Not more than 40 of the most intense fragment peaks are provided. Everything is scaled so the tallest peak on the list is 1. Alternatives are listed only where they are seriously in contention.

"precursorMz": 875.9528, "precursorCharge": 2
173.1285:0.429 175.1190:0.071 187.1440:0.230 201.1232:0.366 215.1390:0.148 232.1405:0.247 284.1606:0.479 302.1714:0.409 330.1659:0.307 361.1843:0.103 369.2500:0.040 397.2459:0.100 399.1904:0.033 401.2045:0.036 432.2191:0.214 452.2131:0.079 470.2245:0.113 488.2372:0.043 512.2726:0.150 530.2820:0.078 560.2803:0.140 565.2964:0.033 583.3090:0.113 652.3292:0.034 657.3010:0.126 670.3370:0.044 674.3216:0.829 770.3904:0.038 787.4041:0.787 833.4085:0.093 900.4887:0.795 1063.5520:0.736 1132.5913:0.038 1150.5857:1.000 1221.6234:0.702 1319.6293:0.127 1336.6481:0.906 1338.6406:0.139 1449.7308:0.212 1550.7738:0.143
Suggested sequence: SLTLDASYLINQAEGR, 99%
Elemental formula: C75H123N21O27
Theoretical neutral mass: 1749.8897 Da
Matched intensity: 94%
Protein's organism: Bdellovibrio bacteriovorus
Order not shown by the fragments: S1-L2
Explained peaks: 173.1285 (a2), 175.1190 (y1), 187.1440 (int. LT-CO), 201.1232 (b2), 215.1390 (int. LT), 232.1405 (y2), 284.1606 (b3-H2O), 302.1714 (b3), 330.1659 (int. TLD), 361.1843 (y3), 397.2459 (b4-H2O), 401.2045 (int. TLDA), 432.2191 (y4), 512.2726 (b5-H2O), 530.2820 (b5), 560.2803 (y5), 583.3090 (b6-H2O), 657.3010 (y6-NH3), 670.3370 (b7-H2O), 674.3216 (y6), 787.4041 (y7), 833.4085 (b8-H2O), 900.4887 (y8), 1063.5520 (y9), 1150.5857 (y10), 1221.6234 (y11), 1319.6293 (y12-NH3), 1336.6481 (y12), 1449.7308 (y13), 1550.7738 (y14)

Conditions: Conditions of this sample: organism: Bdellovibrio bacteriovorus; material: cells; extract: whole cell extract; method: Q Exactive, HCD, 120 min gradient. Protease used: trypsin. Fragmentation: HCD.